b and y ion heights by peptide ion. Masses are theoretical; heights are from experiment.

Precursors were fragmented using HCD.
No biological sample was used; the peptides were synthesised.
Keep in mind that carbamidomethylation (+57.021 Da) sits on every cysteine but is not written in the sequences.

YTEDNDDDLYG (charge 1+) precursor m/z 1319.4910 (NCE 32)
239.103 13 y2
265.118 100 b2
394.161 31 b3
509.188 89 b4
738.258 55 b6
853.285 36 b7
968.312 80 b8

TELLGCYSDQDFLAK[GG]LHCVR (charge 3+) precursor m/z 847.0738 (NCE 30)
175.119 9 y1
231.098 100 b2
274.187 4 y2
344.182 61 b3
434.218 18 y3
457.266 6 b4
499.272 3 y7²⁺
514.287 1 b5
555.814 2 y8²⁺
571.277 29 y4
629.348 5 y9²⁺
674.318 1 b6
684.361 22 y5
686.861 3 y10²⁺
750.891 8 y11²⁺
808.404 9 y12²⁺
851.920 24 y13²⁺
926.499 15 y6
933.452 29 y14²⁺
997.536 23 y7
1013.467 18 y15²⁺
1041.978 87 y16²⁺
1098.520 30 y17²⁺
1110.620 11 y8
1155.062 12 y18²⁺
1257.688 8 y9
1372.715 5 y10
1500.774 3 y11
1702.833 2 y13

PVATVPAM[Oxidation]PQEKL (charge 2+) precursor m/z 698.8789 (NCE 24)
197.128 22 b2
260.197 4 y2
268.166 25 b3
369.213 22 b4
389.239 1 y3
465.242 3 y8²⁺
468.282 35 b5
600.818 2 y11²⁺
614.351 13 y5
761.386 2 y6
783.407 4 b8
832.423 2 y7
929.476 100 y8
1028.544 9 y9
1129.592 10 y10
1137.561 3 b11
1200.629 21 y11
1299.698 2 y12

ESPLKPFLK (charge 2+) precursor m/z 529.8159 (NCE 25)
147.113 9 y1
217.082 7 b2
260.197 2 y2
421.779 100 y7²⁺
427.219 1 b4
465.295 20 y8²⁺
504.318 13 y4
632.413 5 y5
745.497 3 y6
842.550 13 y7
912.519 2 b8

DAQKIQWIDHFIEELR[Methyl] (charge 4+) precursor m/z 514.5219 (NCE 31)
187.071 37 b2
189.135 24 y1
302.219 53 y2
315.130 3 b3
431.261 22 y3
443.225 5 b4
479.261 51 y7²⁺
536.775 44 y8²⁺
556.309 14 b5
560.304 73 y4
580.986 33 y13³⁺
593.317 59 y9²⁺
623.672 11 y14³⁺
673.388 77 y5
684.367 10 b6
686.356 100 y10²⁺
750.386 19 y11²⁺
806.928 49 y12²⁺
820.456 69 y6
870.975 14 y13²⁺
957.515 11 y7
1072.542 26 y8
1185.626 6 y9

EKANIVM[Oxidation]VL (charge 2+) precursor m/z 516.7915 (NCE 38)
132.102 79 y1
231.170 71 y2
258.145 17 b2
278.658 6 b5²⁺
328.192 13 b6²⁺
329.182 16 b3
378.206 19 y3
443.225 29 b4
477.274 4 y4
556.309 100 b5
655.377 56 b6
802.413 30 b7

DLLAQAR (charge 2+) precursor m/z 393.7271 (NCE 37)
175.119 40 y1
229.118 22 b2
246.156 12 y2
342.202 2 b3
374.215 22 y3
445.252 100 y4
541.298 5 b5
558.336 89 y5

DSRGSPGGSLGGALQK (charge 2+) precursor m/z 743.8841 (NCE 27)
147.113 11 y1
275.171 13 y2
359.167 5 b3
388.255 8 y3
416.189 1 b4
459.293 2 y4
486.231 2 b11²⁺
492.777 1 y11²⁺
503.221 11 b5
514.741 10 b12²⁺
516.314 4 y5
550.260 16 b13²⁺
573.336 8 y6
606.802 5 b14²⁺
642.855 1 y14²⁺
657.295 2 b7
670.831 3 b15²⁺
686.371 100 y15²⁺
714.317 3 b8
801.349 4 b9
914.433 8 b10
971.454 4 b11
984.547 10 y11
1028.476 4 b12
1099.513 17 b13
1128.601 2 y13
1212.597 23 b14
1340.655 12 b15

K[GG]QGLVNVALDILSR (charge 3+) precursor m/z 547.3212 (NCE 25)
175.119 3 y1
262.151 13 y2
320.692 2 b5²⁺
358.719 11 y6²⁺
371.204 3 b2
375.235 23 y3
377.714 22 b6²⁺
394.237 6 y7²⁺
427.248 55 b7²⁺
443.771 3 y8²⁺
462.767 32 b8²⁺
488.319 27 y4
500.793 2 y9²⁺
519.309 6 b9²⁺
541.309 11 b4
576.822 13 b10²⁺
603.346 92 y5
633.364 4 b11²⁺
640.378 19 b5
716.430 100 y6
754.421 69 b6
787.467 70 y7
853.489 22 b7
886.536 7 y8
924.526 23 b8
1000.579 2 y9
1152.637 4 b10

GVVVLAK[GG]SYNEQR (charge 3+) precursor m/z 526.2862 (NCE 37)
157.097 24 b2
175.119 26 y1
256.166 22 b3
303.178 18 y2
432.220 8 y3
519.752 14 y7²⁺
546.263 31 y4
555.270 9 y8²⁺
709.326 29 y5
796.358 100 y6
1038.496 27 y7
1109.533 29 y8
1222.617 12 y9